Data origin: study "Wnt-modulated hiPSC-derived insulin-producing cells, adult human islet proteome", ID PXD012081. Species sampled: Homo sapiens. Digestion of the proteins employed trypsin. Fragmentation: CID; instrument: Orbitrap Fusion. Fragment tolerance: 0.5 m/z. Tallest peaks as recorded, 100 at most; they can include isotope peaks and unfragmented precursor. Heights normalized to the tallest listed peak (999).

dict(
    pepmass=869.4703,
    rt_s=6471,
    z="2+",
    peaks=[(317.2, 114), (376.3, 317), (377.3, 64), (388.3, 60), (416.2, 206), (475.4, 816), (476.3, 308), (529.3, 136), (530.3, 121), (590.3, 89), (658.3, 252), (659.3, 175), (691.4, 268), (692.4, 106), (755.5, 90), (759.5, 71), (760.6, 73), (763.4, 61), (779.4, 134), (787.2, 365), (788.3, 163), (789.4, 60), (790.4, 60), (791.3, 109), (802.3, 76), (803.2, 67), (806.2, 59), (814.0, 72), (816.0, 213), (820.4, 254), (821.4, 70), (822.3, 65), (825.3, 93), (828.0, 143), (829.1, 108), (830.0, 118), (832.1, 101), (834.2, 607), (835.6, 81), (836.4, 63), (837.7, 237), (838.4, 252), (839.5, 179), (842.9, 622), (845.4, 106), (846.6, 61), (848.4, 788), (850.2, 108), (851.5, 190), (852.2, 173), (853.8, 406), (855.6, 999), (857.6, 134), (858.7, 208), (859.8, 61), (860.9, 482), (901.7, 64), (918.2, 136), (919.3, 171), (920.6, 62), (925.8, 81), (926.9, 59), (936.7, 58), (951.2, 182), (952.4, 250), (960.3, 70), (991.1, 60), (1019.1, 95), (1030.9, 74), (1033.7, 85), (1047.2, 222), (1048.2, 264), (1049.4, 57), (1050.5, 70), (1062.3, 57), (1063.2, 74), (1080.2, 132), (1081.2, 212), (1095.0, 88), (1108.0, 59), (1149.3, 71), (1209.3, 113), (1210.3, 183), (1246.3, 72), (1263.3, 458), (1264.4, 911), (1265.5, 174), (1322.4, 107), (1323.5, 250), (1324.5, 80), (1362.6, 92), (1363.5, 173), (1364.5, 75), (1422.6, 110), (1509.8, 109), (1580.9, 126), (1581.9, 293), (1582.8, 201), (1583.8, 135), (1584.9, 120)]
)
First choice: (+229.16)-SVLEEMETDVK(+229.16), secure
Theoretical neutral mass: 1736.9272 Da
Matched intensity: 29%
Backbone bonds with an ion: 10 of 10
Source protein: Cullin-7 (CUL7, Q14999)
Residues: 105-115
Taxon: Homo sapiens
Observed mass: 1736.926 Da
Peak assignments:
* 475.4 = y2
* 860.9 = prec-H2O++
* 1263.3 = b9
* 787.2 = b5
* 376.3 = y1
* 476.3 = y2 M+1
* 691.4 = y4
* 820.4 = y5
* 658.3 = b4
* 416.2 = b2
* 951.2 = y6
* 788.3 = b5 M+1
* 529.3 = b3
* 317.2 = b1
* 1209.3 = y8
* 1322.4 = y9
* 692.4 = y4 M+1
* 1362.6 = b10
* 590.3 = y3
* 802.3 = y5-H2O
* 759.5 = a5
* 821.4 = y5 M+1
* 377.3 = y1 M+1
* 388.3 = a2
* 1062.3 = y7-H2O